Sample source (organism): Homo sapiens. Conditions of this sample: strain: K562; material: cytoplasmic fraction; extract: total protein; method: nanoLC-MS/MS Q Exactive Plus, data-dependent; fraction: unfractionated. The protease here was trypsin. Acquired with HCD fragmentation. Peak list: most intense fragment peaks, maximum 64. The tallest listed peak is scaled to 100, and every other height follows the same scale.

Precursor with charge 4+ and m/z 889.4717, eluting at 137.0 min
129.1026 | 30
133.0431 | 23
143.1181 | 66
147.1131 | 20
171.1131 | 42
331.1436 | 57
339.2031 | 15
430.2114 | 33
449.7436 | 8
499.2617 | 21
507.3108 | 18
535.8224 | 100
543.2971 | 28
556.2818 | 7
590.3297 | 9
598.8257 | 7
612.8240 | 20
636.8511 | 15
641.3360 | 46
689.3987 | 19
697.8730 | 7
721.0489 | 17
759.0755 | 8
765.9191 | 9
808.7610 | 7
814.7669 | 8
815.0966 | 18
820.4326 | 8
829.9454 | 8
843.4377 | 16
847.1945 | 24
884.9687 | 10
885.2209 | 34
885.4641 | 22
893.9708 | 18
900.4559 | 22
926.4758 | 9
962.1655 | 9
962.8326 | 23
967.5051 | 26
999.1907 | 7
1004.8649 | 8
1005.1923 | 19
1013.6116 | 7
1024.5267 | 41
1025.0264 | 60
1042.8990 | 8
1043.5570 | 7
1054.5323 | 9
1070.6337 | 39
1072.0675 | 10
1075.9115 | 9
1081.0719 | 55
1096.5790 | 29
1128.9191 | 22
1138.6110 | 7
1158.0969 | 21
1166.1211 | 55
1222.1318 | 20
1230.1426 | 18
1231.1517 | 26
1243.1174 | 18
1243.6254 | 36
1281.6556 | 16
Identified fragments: 129.1026 y1-H2O, 133.0431 immonium C(cam), 143.1181 a2, 147.1131 y1, 171.1131 b2, 331.1436 b3, 430.2114 b4, 499.2617 b10++, 507.3108 y9++, 535.8224 y10++, 543.2971 b5, 590.3297 y5, 612.8240 b12++, 636.8511 y12++, 641.3360 b13++, 689.3987 y6, 697.8730 b14++, 721.0489 y19+++, 820.4326 y22+++, 843.4377 b8, 884.9687 b17++, 885.2209 parent-NH3++++, 885.4641 y16-NH3++, 893.9708 y16++, 900.4559 b9, 962.1655 y27+++, 967.5051 y17++, 1004.8649 y28+++, 1005.1923 y28+++ iso1, 1013.6116 y9, 1024.5267 y18++, 1025.0264 y18++ iso1, 1070.6337 y10, 1072.0675 y19-H2O++, 1081.0719 y19++, 1096.5790 b11, 1128.9191 y31+++, 1166.1211 y21++, 1230.1426 y22++, 1243.1174 b23++, 1243.6254 b23++ iso1, 1281.6556 b13
Match: AVC(+57.02)VLKGDGPVQGIINFEQKESN(+0.98)GPVKVWGSIK (98%)
Modified residues: carbamidomethylation on C3 and deamidation on N23
Chemical formula: C159H256N42O48S
Mass error: -0.7 ppm
Bonds covered: 21 of 32
From protein: Superoxide dismutase [Cu-Zn] (SOD1, P00441)
Protein positions: 5-37
Observed mass: 3553.858 Da
Stretches of unproven order: A1-V2, G7-D8, E18-E21, S22-N23, P25-K27, W29-I32